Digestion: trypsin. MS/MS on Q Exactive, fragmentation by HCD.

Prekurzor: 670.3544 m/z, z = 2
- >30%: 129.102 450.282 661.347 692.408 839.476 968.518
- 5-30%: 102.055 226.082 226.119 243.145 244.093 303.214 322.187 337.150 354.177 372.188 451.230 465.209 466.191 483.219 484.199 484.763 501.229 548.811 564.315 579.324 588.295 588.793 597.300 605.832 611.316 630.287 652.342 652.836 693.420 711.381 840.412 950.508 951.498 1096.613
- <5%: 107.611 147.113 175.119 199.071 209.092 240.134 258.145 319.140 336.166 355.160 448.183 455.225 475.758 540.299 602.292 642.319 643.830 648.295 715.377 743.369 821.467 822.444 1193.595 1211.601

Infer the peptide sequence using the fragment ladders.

The precursor has m/z 670.3544 and charge 2+, which gives a neutral mass of 1338.694 Da.

Stepping through the y ions from the C-terminus, beginning from water plus a proton (19.018):
y1 147.113: +128.095 = K
y2 303.214: +156.101 = R
y3 450.282: +147.068 = F
y4 579.324: +129.042 = E
y5 692.408: +113.084 = L/I
y6 839.476: +147.068 = F
y7 968.518: +129.042 = E
y8 1096.613: +128.095 = K
Spacing between the final y ion and MH+: 243.09 = a gap that fits D + Q, or E + N, or G + W (order open)

Stepping through the b ions from the N-terminus, beginning from a proton (1.007):
b2 244.093: +243.086 = a gap that fits D + Q, or E + N, or G + W (order open)
b3 372.188: +128.095 = K
b4 501.229: +129.041 = E
b5 648.295: +147.066 = F
b(n) 1193.595: +545.300 = a gap that this step does not resolve
MH+ minus water minus the last b ion: 128.10 = K

So far the sequence reads [243.086]KEFLEFRK, with masses in place of the unread parts. Leu and Ile weigh the same, so both are written L.

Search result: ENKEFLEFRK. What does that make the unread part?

EN accounts for the 243.086 gap (calc. 243.086).
Total: 1338.693 Da calculated, 1338.694 Da from the precursor.

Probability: 0.99
Annotation: 102.055 (a1); 129.102 (y1-H2O); 147.113 (y1); 226.082 (b2-H2O); 240.134 (int. KE-H2O); 243.145 (int. NK); 244.093 (b2); 258.145 (int. KE); 303.214 (y2); 354.177 (b3-H2O); 355.160 (b3-NH3); 372.188 (b3); 450.282 (y3); 475.758 (y7-H2O 2+); 483.219 (b4-H2O); 484.199 (b4-NH3); 484.763 (y7 2+); 501.229 (b4); 540.299 (y8-NH3 2+); 548.811 (y8 2+); 579.324 (y4); 588.295 (b9-H2O 2+); 588.793 (b9-NH3 2+); 597.300 (b9 2+); 605.832 (y9 2+); 630.287 (b5-H2O); 648.295 (b5); 661.347 (prec-H2O 2+); 692.408 (y5); 743.369 (b6-H2O); 821.467 (y6-H2O); 822.444 (y6-NH3); 839.476 (y6); 950.508 (y7-H2O); 951.498 (y7-NH3); 968.518 (y7); 1096.613 (y8); 1193.595 (b9)